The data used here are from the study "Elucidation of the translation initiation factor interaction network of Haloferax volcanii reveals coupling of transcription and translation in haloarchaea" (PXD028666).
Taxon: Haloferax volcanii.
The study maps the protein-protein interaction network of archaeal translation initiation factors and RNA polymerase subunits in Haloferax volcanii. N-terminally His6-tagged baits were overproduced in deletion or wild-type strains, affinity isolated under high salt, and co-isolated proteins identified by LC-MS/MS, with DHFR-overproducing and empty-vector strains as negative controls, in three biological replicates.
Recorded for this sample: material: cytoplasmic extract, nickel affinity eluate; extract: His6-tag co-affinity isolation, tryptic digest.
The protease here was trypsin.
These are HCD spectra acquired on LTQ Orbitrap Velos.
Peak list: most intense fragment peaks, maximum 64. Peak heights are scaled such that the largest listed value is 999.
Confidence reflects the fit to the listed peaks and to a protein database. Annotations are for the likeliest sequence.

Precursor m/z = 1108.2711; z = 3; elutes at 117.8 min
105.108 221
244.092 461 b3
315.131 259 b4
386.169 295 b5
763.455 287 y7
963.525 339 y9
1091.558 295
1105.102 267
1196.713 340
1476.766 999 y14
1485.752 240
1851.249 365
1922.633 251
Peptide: AGDAAVVTLRPQKPLSIEPSSEIAELGSFAIR, 0.60